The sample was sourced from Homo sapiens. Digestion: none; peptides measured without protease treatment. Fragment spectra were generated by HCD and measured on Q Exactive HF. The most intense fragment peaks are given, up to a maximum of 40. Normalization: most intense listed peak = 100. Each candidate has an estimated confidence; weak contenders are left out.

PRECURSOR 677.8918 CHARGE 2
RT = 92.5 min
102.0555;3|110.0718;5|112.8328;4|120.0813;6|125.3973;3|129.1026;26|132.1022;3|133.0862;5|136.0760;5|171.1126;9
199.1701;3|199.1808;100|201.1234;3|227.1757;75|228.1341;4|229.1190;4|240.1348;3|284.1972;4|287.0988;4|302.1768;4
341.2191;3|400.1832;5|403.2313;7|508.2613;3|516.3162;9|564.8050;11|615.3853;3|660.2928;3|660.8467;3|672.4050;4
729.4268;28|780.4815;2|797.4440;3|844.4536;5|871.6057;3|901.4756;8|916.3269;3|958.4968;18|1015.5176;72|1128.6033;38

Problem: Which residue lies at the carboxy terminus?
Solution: Valine (V).

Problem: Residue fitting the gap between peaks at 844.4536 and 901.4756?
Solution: The spacing comes out at 57.0220. That corresponds to glycine (G), residue mass 57.0215.

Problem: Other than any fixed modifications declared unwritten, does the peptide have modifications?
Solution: The answer is no.

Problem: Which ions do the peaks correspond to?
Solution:
y3+: 403.23
y4+: 516.32
y5+: 615.39
y6+: 672.41
y7+: 729.43
y8+: 844.45
y9+: 901.48
y10+: 958.50
y11+: 1015.52
y11++: 508.26
y12+: 1128.60
y12++: 564.81
b2+: 227.18
y2-H2O+: 229.12
a2+: 199.18
internal IG: 171.11
internal IGG: 228.13
internal IIG: 284.20
internal GGGD: 287.10
internal IIGG: 341.22
Imm-E: 102.06

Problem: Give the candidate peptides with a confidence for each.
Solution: LIIGGGDGGVLREV (confidence 99%)

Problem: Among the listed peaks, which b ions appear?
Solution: b2.

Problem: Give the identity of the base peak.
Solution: For m/z 199.1808, the assignment is a2+: the first 2 residues (LI), charge 1+, minus CO.

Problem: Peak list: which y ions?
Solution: y3, y4, y5, y6, y7, y8, y9, y10, y11 and y12.

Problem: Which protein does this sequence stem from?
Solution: Spermidine synthase (SRM, P19623), residues 98 to 111.